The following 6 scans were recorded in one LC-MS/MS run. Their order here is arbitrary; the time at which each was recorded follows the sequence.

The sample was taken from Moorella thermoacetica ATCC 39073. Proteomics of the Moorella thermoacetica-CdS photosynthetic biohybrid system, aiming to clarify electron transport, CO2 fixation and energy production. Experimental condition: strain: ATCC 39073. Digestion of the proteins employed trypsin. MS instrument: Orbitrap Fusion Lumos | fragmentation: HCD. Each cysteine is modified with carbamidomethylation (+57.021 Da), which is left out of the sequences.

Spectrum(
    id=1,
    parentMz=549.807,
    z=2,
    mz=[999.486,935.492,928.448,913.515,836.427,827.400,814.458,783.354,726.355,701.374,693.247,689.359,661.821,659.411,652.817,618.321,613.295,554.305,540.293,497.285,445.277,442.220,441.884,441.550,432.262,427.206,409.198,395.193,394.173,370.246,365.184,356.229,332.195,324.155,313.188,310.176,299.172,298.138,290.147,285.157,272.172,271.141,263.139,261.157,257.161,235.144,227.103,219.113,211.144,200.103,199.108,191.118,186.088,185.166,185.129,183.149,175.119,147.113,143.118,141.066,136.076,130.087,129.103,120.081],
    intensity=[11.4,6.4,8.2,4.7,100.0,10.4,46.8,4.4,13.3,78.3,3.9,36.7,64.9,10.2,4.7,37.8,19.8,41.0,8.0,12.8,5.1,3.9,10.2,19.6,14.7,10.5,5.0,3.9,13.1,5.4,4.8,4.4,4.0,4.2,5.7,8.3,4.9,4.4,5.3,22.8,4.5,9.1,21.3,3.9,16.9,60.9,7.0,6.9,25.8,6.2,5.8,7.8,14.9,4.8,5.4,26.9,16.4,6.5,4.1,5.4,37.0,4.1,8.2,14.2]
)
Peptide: GGAVIFGPQPR [very strong]
Ions assigned:
m/z 175.119: y1 +R
m/z 272.172: y2 +P
m/z 497.285: y4 +PQ
m/z 554.305: y5 +G
m/z 701.374: y6 +F
m/z 814.458: y7 +I
m/z 186.088: b3 +GGA
m/z 285.157: b4 +V
m/z 257.161: a4
m/z 120.081: Imm-F
Looks chimeric with: LPIPPEATTGEIHDR, charge 3, m/z 549.29; its peaks: b2 211.144, y2 290.147, y3 427.206, y4 540.293, y6 726.355, y7 827.400, y8 928.448, y9 999.486
Retention time: 43.5 min

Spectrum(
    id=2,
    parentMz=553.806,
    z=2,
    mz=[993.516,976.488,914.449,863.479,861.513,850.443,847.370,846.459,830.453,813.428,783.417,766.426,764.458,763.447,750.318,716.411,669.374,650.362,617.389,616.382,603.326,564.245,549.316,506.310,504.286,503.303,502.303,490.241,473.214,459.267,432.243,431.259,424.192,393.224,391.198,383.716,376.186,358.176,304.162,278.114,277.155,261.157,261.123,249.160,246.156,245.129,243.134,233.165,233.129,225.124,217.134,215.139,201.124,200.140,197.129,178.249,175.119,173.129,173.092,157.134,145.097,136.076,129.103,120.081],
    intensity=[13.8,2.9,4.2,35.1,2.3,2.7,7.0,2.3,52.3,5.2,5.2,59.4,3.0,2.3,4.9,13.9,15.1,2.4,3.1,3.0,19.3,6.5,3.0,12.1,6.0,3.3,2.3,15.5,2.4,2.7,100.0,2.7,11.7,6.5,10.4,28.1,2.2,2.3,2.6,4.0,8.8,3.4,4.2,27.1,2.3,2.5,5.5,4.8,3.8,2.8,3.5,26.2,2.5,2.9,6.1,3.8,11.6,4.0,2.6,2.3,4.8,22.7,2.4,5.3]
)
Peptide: LYNLIWER [very strong]
Ions assigned:
m/z 175.119: y1 +R
m/z 304.162: y2 +E
m/z 490.241: y3 +W
m/z 603.326: y4 +I
m/z 716.411: y5 +L
m/z 830.453: y6 +N
m/z 993.516: y7 +Y
m/z 277.155: b2 +LY
m/z 391.198: b3 +N
m/z 504.286: b4 +L
m/z 473.214: y3-NH3
m/z 813.428: y6-NH3
m/z 976.488: y7-NH3
m/z 249.160: a2
m/z 136.076: Imm-Y
Looks chimeric with: ELPPYLFAR, charge 2, m/z 553.31; its peaks: b2 243.134, y2 246.156, y3 393.224, y4 506.310, y5 669.374, y6 766.426, y7 863.479
Retention time: 80.2 min

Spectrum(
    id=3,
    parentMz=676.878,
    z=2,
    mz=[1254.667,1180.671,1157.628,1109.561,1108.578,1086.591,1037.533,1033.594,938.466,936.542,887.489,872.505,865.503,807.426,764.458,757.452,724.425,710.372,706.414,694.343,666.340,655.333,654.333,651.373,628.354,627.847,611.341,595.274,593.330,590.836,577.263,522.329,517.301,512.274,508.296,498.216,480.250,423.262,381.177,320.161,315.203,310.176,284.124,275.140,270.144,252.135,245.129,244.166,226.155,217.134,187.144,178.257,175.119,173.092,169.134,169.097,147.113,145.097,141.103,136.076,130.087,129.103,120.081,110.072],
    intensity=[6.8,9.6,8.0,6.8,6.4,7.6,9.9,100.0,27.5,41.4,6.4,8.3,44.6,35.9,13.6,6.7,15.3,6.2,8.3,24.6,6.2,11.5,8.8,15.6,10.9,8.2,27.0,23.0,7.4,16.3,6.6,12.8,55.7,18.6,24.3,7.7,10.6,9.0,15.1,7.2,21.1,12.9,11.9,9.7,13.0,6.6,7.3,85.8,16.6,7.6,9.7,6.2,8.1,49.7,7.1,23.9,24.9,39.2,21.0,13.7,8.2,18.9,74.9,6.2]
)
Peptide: TAFPATIEVLYK [very strong]
Ions assigned:
m/z 147.113: y1 +K
m/z 310.176: y2 +Y
m/z 423.262: y3 +L
m/z 522.329: y4 +V
m/z 651.373: y5 +E
m/z 764.458: y6 +I
m/z 865.503: y7 +T
m/z 936.542: y8 +A
m/z 1033.594: y9 +P
m/z 517.301: y9++
m/z 1180.671: y10 +F
m/z 590.836: y10++
m/z 173.092: b2 +TA
m/z 320.161: b3 +F
m/z 129.103: y1-H2O
m/z 130.087: y1-NH3
m/z 508.296: y9-H2O++
m/z 145.097: a2
m/z 141.103: internal-PA-CO
m/z 169.097: internal-PA
m/z 217.134: internal-FP-CO
m/z 245.129: internal-FP
m/z 252.135: internal-PAT-H2O
m/z 270.144: internal-PAT
m/z 512.274: internal-PATIE
m/z 611.341: internal-PATIEV
m/z 120.081: Imm-F
m/z 136.076: Imm-Y
Retention time: 84.4 min

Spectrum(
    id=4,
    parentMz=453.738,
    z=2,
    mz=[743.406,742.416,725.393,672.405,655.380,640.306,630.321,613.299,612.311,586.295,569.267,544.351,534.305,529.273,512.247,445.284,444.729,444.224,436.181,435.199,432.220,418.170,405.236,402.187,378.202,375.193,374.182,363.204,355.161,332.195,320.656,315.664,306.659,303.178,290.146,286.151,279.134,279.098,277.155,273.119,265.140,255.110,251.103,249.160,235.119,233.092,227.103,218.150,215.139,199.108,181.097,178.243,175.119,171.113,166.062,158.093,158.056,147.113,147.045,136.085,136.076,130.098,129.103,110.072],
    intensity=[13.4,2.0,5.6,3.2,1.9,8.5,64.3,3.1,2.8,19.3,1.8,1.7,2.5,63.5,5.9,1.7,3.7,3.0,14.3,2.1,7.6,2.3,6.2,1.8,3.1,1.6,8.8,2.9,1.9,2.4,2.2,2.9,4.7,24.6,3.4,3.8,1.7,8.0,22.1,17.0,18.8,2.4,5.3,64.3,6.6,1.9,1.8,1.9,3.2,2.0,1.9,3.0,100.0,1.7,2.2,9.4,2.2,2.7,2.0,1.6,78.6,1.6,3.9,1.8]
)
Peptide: YLTPEQR [very strong]
Ions assigned:
m/z 175.119: y1 +R
m/z 303.178: y2 +Q
m/z 432.220: y3 +E
m/z 529.273: y4 +P
m/z 265.140: y4++
m/z 630.321: y5 +T
m/z 315.664: y5++
m/z 743.406: y6 +L
m/z 277.155: b2 +YL
m/z 378.202: b3 +T
m/z 158.093: y1-NH3
m/z 286.151: y2-NH3
m/z 512.247: y4-NH3
m/z 612.311: y5-H2O
m/z 613.299: y5-NH3
m/z 306.659: y5-H2O++
m/z 725.393: y6-H2O
m/z 363.204: y6-H2O++
m/z 249.160: a2
m/z 444.729: parent-H2O++
m/z 171.113: internal-TP-CO
m/z 181.097: internal-TP-H2O
m/z 199.108: internal-TP
m/z 215.139: internal-LT
m/z 227.103: internal-PE
m/z 355.161: internal-PEQ
m/z 136.076: Imm-Y
Retention time: 18.7 min

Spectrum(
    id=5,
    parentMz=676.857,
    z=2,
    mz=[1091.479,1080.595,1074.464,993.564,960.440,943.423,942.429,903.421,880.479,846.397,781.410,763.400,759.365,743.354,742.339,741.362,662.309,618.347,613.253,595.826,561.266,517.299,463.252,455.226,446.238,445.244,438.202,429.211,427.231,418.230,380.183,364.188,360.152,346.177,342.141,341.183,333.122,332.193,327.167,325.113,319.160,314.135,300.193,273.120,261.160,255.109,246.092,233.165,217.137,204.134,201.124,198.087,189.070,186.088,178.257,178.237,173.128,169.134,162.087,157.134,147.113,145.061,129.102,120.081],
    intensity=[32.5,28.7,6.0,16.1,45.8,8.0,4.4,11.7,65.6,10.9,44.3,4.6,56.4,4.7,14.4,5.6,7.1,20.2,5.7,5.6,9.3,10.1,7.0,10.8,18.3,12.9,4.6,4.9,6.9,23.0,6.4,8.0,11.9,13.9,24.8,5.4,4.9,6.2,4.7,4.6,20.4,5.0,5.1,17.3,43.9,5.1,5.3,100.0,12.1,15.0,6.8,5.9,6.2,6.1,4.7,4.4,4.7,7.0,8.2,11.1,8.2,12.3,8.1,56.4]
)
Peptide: SGQSIVYTVVDGK [very strong]
Ions assigned:
m/z 147.113: y1 +K
m/z 204.134: y2 +G
m/z 319.160: y3 +D
m/z 418.230: y4 +V
m/z 517.299: y5 +V
m/z 618.347: y6 +T
m/z 781.410: y7 +Y
m/z 880.479: y8 +V
m/z 993.564: y9 +I
m/z 1080.595: y10 +S
m/z 145.061: b2 +SG
m/z 273.120: b3 +Q
m/z 360.152: b4 +S
m/z 129.102: y1-H2O
m/z 763.400: y7-H2O
m/z 595.826: y11-H2O++
m/z 255.109: b3-H2O
m/z 342.141: b4-H2O
m/z 455.226: b5-H2O
m/z 300.193: internal-SIV
m/z 346.177: internal-VYT-H2O
m/z 364.188: internal-VYT
Retention time: 57.9 min

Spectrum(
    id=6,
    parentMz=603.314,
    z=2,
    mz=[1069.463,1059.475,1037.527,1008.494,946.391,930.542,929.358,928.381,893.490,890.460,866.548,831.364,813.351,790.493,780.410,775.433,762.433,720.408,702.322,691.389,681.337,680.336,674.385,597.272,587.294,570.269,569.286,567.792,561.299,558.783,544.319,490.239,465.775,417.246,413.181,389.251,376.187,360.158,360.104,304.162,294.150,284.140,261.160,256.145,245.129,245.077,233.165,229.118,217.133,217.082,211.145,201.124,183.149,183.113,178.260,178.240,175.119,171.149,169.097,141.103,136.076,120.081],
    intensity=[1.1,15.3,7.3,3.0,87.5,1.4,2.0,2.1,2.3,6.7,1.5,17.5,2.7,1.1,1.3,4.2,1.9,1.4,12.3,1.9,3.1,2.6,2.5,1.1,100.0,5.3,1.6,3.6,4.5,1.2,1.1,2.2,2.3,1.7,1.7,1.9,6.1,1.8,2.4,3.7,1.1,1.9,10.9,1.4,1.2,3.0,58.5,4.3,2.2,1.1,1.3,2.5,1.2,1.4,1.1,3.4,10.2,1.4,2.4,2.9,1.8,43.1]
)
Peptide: APFDTLGDTLR [very strong]
Ions assigned:
m/z 175.119: y1 +R
m/z 389.251: y3 +TL
m/z 561.299: y5 +GD
m/z 674.385: y6 +L
m/z 775.433: y7 +T
m/z 890.460: y8 +D
m/z 1037.527: y9 +F
m/z 567.792: y10++ +P
m/z 169.097: b2 +AP
m/z 558.783: y10-H2O++
m/z 413.181: b4-H2O
m/z 141.103: a2
m/z 120.081: Imm-F
Looks chimeric with: FLDEDPWER, charge 2, m/z 603.78; its peaks: b2 261.160, y2 304.162, b3 376.187, y3 490.239, y4 587.294, y5 702.322, y6 831.364, y7 946.391, y8 1059.475
Retention time: 70.8 min